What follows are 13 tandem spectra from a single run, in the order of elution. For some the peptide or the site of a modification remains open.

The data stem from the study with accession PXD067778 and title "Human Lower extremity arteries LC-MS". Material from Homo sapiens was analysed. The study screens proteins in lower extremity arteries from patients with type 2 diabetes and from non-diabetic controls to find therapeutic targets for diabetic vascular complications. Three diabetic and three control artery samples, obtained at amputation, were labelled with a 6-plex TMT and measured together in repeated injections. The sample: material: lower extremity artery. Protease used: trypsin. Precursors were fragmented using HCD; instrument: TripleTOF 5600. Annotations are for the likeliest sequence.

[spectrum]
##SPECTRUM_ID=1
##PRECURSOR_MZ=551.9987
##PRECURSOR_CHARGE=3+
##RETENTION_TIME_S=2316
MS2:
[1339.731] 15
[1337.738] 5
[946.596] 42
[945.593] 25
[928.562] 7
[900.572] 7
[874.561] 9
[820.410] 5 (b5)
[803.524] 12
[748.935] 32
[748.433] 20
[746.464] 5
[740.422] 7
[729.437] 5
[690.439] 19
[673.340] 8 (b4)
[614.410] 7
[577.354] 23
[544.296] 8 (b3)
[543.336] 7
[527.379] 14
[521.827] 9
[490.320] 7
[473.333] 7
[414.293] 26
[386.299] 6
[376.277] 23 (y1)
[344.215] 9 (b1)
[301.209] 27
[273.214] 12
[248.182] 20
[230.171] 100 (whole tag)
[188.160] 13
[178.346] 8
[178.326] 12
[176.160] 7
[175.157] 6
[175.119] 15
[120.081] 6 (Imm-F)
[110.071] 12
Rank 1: (tmt)-NAEEFTK(tmt)K(tmt)
Assignment confidence: 0.90
PTMs: a TMT 6/10/11-plex tag on the N-terminus, a TMT 6/10/11-plex tag on K7 and a TMT 6/10/11-plex tag on K8
Precursor neutral mass: 1652.974 Da

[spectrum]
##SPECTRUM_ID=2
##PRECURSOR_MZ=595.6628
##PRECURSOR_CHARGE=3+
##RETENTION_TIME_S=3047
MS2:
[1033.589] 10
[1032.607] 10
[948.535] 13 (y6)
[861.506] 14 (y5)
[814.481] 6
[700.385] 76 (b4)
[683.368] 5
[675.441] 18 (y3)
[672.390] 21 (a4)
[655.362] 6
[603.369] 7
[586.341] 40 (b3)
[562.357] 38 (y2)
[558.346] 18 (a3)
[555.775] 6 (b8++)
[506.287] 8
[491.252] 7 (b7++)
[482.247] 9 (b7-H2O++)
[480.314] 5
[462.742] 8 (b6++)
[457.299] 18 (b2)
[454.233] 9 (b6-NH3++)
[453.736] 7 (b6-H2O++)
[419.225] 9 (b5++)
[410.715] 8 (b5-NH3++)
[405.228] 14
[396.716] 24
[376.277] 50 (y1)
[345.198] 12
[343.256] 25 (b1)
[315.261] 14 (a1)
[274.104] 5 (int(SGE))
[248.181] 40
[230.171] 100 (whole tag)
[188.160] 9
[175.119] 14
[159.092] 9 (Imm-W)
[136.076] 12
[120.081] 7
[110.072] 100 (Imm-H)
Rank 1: (tmt)-LNENHSGELWK(tmt)
Assignment confidence: 0.99
PTMs: a TMT 6/10/11-plex tag on the N-terminus and a TMT 6/10/11-plex tag on K11
Precursor neutral mass: 1783.967 Da

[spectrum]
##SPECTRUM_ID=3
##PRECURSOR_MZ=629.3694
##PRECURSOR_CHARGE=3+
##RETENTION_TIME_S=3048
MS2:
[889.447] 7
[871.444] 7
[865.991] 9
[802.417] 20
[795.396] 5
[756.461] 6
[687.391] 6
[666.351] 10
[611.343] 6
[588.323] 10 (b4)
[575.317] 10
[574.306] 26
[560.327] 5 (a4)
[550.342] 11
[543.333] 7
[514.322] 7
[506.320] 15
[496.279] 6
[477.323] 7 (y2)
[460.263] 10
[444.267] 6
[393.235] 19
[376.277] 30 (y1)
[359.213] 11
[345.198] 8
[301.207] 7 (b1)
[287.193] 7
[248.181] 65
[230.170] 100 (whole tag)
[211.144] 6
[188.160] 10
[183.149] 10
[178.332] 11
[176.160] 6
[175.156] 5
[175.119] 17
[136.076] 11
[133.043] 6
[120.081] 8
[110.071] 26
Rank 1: (tmt)-ATGEPRPTAIWTK(tmt)
Assignment confidence: 0.90
PTMs: a TMT 6/10/11-plex tag on the N-terminus and a TMT 6/10/11-plex tag on K13
Precursor neutral mass: 1885.086 Da

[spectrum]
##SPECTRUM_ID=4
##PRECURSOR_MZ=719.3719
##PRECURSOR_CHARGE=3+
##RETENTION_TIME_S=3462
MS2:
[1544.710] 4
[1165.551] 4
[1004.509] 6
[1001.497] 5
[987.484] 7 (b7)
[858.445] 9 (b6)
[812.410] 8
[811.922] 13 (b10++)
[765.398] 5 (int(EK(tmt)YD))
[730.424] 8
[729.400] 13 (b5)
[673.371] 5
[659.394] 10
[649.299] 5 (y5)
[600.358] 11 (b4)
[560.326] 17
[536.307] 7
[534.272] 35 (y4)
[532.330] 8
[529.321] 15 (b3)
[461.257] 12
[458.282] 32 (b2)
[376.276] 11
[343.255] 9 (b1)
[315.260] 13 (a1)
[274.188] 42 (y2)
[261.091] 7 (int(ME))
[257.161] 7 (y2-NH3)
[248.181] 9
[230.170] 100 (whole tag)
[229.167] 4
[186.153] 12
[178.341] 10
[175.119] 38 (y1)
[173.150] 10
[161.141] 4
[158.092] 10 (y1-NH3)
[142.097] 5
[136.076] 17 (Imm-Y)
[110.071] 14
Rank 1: (tmt)-IDAAEEEK(tmt)YDMEVR
Assignment confidence: 0.99
PTMs: a TMT 6/10/11-plex tag on the N-terminus and a TMT 6/10/11-plex tag on K8
Precursor neutral mass: 2155.094 Da
Likely interfering peptide: (tmt)-GSSVVAYEGQSWHDYC(cam)FHC(cam)K(tmt)/4 at m/z 719.59, with y1 376.276, b3 461.257, y2 536.307, b4 560.326, b5 659.394, y3 673.371

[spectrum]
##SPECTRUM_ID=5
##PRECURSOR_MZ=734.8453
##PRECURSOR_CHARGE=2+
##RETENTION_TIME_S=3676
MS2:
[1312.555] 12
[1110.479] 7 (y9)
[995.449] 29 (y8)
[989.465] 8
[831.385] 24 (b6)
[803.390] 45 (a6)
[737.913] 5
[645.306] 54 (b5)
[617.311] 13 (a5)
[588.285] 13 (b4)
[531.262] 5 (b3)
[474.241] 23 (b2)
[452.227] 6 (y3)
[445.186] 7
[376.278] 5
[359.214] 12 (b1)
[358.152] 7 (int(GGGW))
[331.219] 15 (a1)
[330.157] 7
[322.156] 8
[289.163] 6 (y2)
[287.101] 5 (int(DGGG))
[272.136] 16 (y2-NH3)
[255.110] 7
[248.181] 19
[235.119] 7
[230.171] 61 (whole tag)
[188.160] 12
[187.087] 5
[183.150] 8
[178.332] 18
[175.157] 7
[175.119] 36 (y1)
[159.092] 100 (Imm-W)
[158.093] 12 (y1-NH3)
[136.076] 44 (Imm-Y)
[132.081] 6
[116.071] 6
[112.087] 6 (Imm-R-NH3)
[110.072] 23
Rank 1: (tmt)-EDGGGWWYNR
Assignment confidence: 0.99
PTMs: a TMT 6/10/11-plex tag on the N-terminus
Precursor neutral mass: 1467.676 Da

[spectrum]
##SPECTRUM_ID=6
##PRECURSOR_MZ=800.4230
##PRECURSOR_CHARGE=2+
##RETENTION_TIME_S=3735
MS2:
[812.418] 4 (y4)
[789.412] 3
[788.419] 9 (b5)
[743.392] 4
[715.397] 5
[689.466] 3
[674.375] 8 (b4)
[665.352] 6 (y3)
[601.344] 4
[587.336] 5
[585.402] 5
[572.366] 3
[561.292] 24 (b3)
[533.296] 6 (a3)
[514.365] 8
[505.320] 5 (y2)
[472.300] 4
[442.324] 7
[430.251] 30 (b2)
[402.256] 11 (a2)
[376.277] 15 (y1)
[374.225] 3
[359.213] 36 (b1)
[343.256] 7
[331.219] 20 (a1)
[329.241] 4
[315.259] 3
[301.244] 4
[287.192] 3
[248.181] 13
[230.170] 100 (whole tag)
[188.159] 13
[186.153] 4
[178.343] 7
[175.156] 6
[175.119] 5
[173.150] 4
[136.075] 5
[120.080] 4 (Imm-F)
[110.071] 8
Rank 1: (tmt)-EAMLNFC(cam)EK(tmt)
Assignment confidence: 0.99
PTMs: a TMT 6/10/11-plex tag on the N-terminus, carbamidomethylation on C7 and a TMT 6/10/11-plex tag on K9
Precursor neutral mass: 1598.831 Da

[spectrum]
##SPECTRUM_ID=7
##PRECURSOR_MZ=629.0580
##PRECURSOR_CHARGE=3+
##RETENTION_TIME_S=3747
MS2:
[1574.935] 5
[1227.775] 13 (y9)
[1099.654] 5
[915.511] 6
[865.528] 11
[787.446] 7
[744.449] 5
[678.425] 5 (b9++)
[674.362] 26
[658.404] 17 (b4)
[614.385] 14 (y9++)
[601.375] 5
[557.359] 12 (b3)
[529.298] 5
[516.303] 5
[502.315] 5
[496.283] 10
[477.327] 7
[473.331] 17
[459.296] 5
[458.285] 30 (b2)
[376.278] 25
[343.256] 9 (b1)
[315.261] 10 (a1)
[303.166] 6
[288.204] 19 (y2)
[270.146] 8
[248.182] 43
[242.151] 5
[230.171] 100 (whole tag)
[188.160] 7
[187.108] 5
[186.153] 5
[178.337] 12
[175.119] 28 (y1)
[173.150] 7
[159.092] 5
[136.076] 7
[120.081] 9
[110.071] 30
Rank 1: (tmt)-IDVTPVGSK(tmt)LEIR
Assignment confidence: 0.99
PTMs: a TMT 6/10/11-plex tag on the N-terminus and a TMT 6/10/11-plex tag on K9
Precursor neutral mass: 1884.152 Da

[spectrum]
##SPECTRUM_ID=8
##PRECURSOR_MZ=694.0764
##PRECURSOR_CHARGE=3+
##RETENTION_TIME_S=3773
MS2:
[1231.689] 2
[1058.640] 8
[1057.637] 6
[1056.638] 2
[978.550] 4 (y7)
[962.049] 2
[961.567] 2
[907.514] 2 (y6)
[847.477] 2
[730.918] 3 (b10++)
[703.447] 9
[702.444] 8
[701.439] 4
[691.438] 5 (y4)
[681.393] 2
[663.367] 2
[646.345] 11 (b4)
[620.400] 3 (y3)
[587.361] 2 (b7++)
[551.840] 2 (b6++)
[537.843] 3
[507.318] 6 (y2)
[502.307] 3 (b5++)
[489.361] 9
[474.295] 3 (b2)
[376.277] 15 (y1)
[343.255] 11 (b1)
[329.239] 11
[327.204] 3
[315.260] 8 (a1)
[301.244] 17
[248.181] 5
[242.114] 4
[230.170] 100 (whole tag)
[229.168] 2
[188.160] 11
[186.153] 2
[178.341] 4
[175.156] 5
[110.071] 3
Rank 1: (tmt)-IMGDK(tmt)VASEALMK(tmt)
Assignment confidence: 0.99
PTMs: a TMT 6/10/11-plex tag on the N-terminus, a TMT 6/10/11-plex tag on K5 and a TMT 6/10/11-plex tag on K13
Precursor neutral mass: 2079.207 Da

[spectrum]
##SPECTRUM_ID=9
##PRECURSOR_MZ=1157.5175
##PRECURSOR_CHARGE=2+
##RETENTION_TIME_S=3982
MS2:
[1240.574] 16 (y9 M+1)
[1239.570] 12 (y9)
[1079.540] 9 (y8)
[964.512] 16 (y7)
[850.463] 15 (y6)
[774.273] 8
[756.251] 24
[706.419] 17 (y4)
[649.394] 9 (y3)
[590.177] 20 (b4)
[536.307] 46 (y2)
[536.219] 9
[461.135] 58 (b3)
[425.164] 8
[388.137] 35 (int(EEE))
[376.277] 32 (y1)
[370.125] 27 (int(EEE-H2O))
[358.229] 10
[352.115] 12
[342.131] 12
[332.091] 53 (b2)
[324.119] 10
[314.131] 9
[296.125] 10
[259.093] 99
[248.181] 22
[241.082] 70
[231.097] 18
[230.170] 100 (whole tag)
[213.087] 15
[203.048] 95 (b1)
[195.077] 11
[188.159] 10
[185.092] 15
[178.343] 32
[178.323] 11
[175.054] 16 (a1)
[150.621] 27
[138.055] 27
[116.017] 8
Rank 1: (ac)-C(cam)EEETTALVC(cam)DNGSGLC(cam)K(tmt)
Assignment confidence: 0.99
PTMs: acetylation on the N-terminus, carbamidomethylation on C1, carbamidomethylation on C10, carbamidomethylation on C17 and a TMT 6/10/11-plex tag on K18
Precursor neutral mass: 2313.020 Da

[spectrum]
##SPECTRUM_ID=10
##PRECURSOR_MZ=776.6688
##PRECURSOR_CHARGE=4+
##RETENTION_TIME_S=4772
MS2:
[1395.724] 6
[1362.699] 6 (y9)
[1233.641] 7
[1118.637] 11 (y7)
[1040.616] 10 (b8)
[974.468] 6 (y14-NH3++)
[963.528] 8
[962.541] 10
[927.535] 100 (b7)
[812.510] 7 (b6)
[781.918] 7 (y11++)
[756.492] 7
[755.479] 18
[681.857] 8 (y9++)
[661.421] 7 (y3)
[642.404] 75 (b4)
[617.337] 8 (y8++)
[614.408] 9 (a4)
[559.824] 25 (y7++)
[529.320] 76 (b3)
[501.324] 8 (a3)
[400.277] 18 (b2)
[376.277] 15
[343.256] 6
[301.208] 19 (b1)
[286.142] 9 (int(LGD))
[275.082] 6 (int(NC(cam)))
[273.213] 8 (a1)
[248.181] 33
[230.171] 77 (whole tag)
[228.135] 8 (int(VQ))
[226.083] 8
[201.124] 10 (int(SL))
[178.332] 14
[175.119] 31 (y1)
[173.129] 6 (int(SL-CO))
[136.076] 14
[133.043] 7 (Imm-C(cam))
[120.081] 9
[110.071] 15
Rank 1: (tmt)-AVELLGDIVQNC(cam)SLEDSQIEK(tmt)ER
Assignment confidence: 0.99
PTMs: a TMT 6/10/11-plex tag on the N-terminus, carbamidomethylation on C12 and a TMT 6/10/11-plex tag on K21
Precursor neutral mass: 3102.646 Da

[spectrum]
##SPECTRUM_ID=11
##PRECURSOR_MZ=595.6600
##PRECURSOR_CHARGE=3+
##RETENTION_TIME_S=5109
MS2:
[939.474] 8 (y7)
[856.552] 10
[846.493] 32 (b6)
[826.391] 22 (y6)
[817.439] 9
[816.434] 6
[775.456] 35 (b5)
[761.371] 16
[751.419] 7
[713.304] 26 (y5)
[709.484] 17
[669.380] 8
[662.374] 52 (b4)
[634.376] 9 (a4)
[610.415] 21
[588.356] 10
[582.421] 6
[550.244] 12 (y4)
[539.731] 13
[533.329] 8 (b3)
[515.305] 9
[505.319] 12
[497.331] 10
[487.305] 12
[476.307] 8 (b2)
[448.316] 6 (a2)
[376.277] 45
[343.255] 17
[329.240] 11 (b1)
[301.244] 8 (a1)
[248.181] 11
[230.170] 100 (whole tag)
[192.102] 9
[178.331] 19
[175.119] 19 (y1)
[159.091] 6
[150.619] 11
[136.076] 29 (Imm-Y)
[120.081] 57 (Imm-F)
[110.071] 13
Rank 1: (tmt)-VFGELAILYNC(cam)TR
Assignment confidence: 0.99
PTMs: a TMT 6/10/11-plex tag on the N-terminus and carbamidomethylation on C11
Precursor neutral mass: 1783.958 Da

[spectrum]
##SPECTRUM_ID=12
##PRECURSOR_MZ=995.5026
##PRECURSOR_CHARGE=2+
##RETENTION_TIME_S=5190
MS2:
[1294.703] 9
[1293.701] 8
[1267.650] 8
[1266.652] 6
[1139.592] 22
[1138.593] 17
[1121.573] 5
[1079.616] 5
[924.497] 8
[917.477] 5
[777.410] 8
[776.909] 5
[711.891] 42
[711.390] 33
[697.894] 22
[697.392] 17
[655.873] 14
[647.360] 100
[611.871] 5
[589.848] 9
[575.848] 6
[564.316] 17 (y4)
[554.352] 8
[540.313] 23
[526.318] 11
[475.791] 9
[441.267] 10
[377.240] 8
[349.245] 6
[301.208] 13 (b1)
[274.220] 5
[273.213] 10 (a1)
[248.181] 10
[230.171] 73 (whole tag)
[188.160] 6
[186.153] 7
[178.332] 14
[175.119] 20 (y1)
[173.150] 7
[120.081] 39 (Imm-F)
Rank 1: (tmt)-AMSIMNSFVTDIFER
Assignment confidence: 0.60
Precursor neutral mass: 1988.991 Da

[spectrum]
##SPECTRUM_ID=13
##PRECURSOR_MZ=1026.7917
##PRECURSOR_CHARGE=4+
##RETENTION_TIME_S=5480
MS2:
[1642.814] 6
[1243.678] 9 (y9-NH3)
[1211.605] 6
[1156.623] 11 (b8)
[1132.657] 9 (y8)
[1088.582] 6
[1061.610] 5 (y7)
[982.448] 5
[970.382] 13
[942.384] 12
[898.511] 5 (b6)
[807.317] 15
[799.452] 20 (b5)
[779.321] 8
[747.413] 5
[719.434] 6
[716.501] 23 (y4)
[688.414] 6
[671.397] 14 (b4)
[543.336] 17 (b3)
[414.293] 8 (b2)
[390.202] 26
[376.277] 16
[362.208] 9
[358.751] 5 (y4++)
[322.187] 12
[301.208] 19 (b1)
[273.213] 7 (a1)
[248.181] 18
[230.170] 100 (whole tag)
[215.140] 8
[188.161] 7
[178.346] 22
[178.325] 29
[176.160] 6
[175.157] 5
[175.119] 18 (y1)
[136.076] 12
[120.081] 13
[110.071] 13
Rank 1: (tmt)-ALEQQVEEMK(tmt)TQLEELEDELQATEDAK(tmt)LR
Assignment confidence: 0.90
PTMs: a TMT 6/10/11-plex tag on the N-terminus, a TMT 6/10/11-plex tag on K10 and a TMT 6/10/11-plex tag on K27
Precursor neutral mass: 4103.138 Da